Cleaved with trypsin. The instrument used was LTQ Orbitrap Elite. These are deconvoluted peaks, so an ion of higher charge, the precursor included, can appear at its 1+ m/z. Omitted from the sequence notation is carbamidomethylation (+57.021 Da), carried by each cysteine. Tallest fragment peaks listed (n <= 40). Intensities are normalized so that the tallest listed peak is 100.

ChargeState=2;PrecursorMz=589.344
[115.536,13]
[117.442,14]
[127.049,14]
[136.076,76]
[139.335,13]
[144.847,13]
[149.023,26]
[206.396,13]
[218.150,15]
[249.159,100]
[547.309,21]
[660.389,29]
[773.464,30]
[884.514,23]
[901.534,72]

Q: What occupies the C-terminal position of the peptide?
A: Lysine (K)

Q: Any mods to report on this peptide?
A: Nope.

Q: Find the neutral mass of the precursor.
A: With 1.00728 as the proton mass, (m/z − 1.00728) × 2 = 1176.673 Da.

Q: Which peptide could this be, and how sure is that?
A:
  YIQLLSEIAK - 0.99

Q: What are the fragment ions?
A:
136.076  immonium Y
218.150  y2
249.159  a2
547.309  y5
660.389  y6
773.464  y7
884.514  y8-NH3
901.534  y8

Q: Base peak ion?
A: That peak, m/z 249.159, is a2: the first 2 residues (YI), charge 1+, minus CO.

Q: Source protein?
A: Interferon-inducible double-stranded RNA-dependent protein kinase activator A (PRKRA, O75569), residues 241 to 250.

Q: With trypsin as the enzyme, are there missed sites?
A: Zero missed sites.